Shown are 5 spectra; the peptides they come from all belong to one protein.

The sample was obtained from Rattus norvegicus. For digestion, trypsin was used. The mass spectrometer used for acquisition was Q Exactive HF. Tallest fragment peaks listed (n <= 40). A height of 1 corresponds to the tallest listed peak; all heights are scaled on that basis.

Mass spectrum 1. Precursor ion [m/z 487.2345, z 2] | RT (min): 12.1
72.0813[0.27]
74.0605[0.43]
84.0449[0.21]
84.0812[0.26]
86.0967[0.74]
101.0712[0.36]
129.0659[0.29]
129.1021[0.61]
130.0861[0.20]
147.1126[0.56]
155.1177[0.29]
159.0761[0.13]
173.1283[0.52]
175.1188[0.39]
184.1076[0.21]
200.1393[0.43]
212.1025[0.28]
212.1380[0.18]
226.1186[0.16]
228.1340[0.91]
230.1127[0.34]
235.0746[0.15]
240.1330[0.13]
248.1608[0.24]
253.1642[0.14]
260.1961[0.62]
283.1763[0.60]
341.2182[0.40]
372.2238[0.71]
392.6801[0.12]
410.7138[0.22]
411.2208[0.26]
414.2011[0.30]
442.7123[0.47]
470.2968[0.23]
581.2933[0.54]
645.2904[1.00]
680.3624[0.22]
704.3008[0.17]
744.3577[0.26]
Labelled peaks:
- 72.0813: V immonium
- 74.0605: T immonium
- 84.0812: K-17 immonium
- 101.0712: a2
- 129.0659: b2
- 129.1021: y1-18
- 130.0861: y1-17
- 147.1126: y1
- 212.1025: b3-18
- 230.1127: b3
- 248.1608: y2
- 411.2208: y3
- 414.2011: y7-18^2
- 442.7123: y8-18^2
- 581.2933: y5-64
- 645.2904: y5
- 680.3624: y6-64
- 744.3577: y6
Putative IDs:
* AGTVSM[Oxidation]YTK - 0.99

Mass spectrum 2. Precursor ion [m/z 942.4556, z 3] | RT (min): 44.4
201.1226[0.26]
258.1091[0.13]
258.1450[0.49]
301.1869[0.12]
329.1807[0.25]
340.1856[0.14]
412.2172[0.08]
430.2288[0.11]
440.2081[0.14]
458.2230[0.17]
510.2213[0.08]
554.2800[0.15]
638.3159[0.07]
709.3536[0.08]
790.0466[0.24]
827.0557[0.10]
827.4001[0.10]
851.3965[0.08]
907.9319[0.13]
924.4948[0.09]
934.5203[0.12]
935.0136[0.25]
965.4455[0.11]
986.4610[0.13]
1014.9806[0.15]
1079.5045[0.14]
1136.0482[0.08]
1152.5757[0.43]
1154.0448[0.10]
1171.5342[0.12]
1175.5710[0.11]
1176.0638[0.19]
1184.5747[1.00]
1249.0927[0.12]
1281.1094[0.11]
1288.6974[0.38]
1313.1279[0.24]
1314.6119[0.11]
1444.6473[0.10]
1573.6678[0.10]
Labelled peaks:
- 201.1226: b2
- 258.1091: internal GAE
- 258.1450: b3
- 301.1869: a4
- 329.1807: b4
- 340.1856: internal EPL
- 430.2288: a5
- 440.2081: b5-18
- 458.2230: b5
- 510.2213: y4
- 554.2800: internal PLEVD
- 638.3159: y5
- 709.3536: y6
- 851.3965: y16^2
- 907.9319: y17^2
- 965.4455: y18^2
- 986.4610: y9
- 1014.9806: y19^2
- 1079.5045: y20^2
- 1136.0482: y21^2
- 1152.5757: y22-64^2
- 1171.5342: y11
- 1175.5710: y22-18^2
- 1176.0638: y22-17^2
- 1184.5747: y22^2
- 1249.0927: y23^2
- 1313.1279: y25^2
- 1444.6473: y14
- 1573.6678: y15
Putative IDs:
* SLGAEPLEVDLKESGEGQGGYAKEM[Oxidation]SK - 0.99

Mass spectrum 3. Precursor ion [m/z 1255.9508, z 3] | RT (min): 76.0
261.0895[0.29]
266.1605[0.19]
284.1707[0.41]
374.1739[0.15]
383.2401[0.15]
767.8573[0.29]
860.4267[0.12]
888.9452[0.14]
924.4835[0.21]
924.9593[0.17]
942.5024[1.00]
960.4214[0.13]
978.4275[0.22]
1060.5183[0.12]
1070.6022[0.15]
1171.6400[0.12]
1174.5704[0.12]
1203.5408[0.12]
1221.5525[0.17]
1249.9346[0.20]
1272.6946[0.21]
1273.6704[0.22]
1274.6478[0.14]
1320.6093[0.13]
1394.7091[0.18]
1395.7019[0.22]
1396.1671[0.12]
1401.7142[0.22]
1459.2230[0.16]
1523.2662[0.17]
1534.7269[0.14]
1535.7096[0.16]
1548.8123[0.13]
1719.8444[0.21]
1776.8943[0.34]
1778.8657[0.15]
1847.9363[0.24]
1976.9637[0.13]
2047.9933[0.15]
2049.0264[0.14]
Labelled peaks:
- 261.0895: b2
- 266.1605: y2-18
- 284.1707: y2
- 374.1739: b3
- 383.2401: y3
- 767.8573: b14^2
- 860.4267: y15^2
- 888.9452: y16^2
- 924.4835: y17^2
- 942.5024: y8
- 960.4214: b8-18
- 978.4275: b8
- 1070.6022: y9
- 1171.6400: y10
- 1203.5408: b11-18
- 1221.5525: b11
- 1249.9346: p-18^3
- 1272.6946: y11
- 1320.6093: b12
- 1394.7091: y27^2
- 1401.7142: y12
- 1459.2230: y28^2
- 1523.2662: y29^2
- 1534.7269: b14
- 1548.8123: y13
- 1719.8444: y15
- 1776.8943: y16
- 1847.9363: y17
- 1976.9637: y18
- 2047.9933: y19
Putative IDs:
* EMIESMKEGSVVVDLAAEAGGNFETTKPGELYVHK - 0.99

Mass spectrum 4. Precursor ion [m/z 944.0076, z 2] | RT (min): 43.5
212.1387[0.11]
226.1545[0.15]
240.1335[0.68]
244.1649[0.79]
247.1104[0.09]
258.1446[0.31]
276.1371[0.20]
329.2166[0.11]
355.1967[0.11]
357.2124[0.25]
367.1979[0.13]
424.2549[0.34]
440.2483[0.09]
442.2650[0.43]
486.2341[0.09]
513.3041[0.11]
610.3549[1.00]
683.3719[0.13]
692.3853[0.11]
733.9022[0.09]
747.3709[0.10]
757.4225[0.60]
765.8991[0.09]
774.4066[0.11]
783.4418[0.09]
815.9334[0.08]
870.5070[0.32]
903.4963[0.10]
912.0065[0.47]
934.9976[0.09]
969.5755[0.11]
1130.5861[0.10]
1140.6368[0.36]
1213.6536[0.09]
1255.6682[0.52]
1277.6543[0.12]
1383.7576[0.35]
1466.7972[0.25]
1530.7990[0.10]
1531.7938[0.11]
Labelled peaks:
- 226.1545: y2-18
- 240.1335: b3-18
- 244.1649: y2
- 247.1104: internal VM[Oxidation]
- 258.1446: b3
- 276.1371: internal M[Oxidation]K
- 329.2166: a4
- 357.2124: b4
- 367.1979: internal PAPT
- 424.2549: y4-18
- 440.2483: b5-64
- 442.2650: y4
- 486.2341: b5-18
- 513.3041: y5
- 610.3549: y6
- 683.3719: y13-18^2
- 692.3853: y13^2
- 733.9022: y14-64^2
- 747.3709: b7
- 757.4225: y7
- 765.8991: y14^2
- 870.5070: y8
- 912.0065: p-64^2
- 934.9976: p-18^2
- 969.5755: y9
- 1130.5861: b11
- 1140.6368: y11
- 1213.6536: b12-64
- 1255.6682: y12
- 1277.6543: b12
- 1383.7576: y13
- 1466.7972: y14-64
- 1530.7990: y14
- 1531.7938: y14 13C
Putative IDs:
* GTVVM[Oxidation]KDGNVIFPAPTPK - 0.99

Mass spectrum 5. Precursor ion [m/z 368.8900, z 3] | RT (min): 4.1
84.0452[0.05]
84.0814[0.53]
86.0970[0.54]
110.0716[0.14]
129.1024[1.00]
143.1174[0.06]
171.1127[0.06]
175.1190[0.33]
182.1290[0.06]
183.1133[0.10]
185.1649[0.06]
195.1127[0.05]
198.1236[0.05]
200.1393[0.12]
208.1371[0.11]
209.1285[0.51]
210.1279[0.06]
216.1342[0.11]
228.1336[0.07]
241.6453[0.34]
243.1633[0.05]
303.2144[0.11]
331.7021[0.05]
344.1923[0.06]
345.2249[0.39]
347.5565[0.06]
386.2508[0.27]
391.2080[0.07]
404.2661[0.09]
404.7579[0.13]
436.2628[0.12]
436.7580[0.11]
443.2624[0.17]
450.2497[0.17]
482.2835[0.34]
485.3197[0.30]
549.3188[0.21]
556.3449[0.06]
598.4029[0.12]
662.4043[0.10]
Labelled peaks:
- 84.0452: Q-17 immonium
- 84.0814: K-17 immonium
- 86.0970: L/I immonium
- 175.1190: y1
- 198.1236: b2-18
- 216.1342: b2
- 303.2144: y2
- 331.7021: y5^2
- 344.1923: b3
- 347.5565: p-64^3
- 386.2508: y3-64
- 436.7580: y7-17^2
- 443.2624: b4
- 450.2497: y3
- 485.3197: y4-64
- 549.3188: y4
- 556.3449: b5
- 598.4029: y5-64
- 662.4043: y5
Putative IDs:
* SKQVIVM[Oxidation]KR - 0.98

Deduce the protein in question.
proton-translocating NAD(P)(+) transhydrogenase (Nnt, A0A8I6A0P0).

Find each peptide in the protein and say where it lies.
SLGAEPLEVDLKESGEGQGGYAKEMSK (323-349), EMIESMKEGSVVVDLAAEAGGNFETTKPGELYVHK (387-421), GTVVMKDGNVIFPAPTPK (480-497), AGTVSMYTK (518-526), SKQVIVMKR (1090-1098).

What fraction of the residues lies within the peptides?
98 of its 1141 residues (9%).